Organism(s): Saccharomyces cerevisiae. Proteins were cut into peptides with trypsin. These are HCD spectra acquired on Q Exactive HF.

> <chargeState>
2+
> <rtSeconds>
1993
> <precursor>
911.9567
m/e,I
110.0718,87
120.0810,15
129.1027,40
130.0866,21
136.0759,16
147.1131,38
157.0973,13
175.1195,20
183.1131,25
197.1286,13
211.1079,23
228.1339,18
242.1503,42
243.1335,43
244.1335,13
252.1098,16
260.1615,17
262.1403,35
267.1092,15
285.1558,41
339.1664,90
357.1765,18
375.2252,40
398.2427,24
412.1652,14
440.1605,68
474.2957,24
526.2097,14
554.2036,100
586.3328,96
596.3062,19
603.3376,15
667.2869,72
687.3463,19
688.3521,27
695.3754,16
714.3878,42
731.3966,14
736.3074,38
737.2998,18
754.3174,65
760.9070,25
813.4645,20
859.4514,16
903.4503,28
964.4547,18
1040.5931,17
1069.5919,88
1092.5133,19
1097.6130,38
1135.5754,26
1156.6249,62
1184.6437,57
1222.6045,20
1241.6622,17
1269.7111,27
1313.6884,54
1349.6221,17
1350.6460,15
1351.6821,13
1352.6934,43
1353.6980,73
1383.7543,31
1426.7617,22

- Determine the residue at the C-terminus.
  Lysine, K.

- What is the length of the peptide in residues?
  Peptide length = 15 residues.

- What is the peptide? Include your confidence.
  [Acetyl]-MEHNLSPLQQEVLDK
P(correct): 0.99

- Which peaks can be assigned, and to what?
  b4 = 554.2036; QEV-H2O internal = 339.1664; y9 = 1069.5919; imm(H) = 110.0718; b5 = 667.2869; b3 = 440.1605; b6 = 754.3174; y10 = 1156.6249; LQ internal = 242.1503; y1-H2O = 129.1027; y3 = 375.2252; y1 = 147.1131; b6-H2O = 736.3074; y2 = 262.1403; y12 = 1383.7543; p-NH3++ = 903.4503; y11 = 1269.7111; y13++ = 760.9070; y4 = 474.2957; y1-NH3 = 130.0866; PLQQE internal = 596.3062; b9 = 1092.5133; b6-NH3 = 737.2998; QEV internal = 357.1765; b8 = 964.4547; NL internal = 228.1339; b11 = 1349.6221; y7 = 859.4514; HN internal = 252.1098; PLQQEV internal = 695.3754; y5 = 603.3376; EH internal = 267.1092; a4 = 526.2097; a3 = 412.1652; y6 = 731.3966; y2-H2O = 244.1335

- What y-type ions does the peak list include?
  y1, y2, y3, y4, y5, y6, y7, y9, y10, y11, y12 and y13.

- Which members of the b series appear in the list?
  b3, b4, b5, b6, b8, b9 and b11.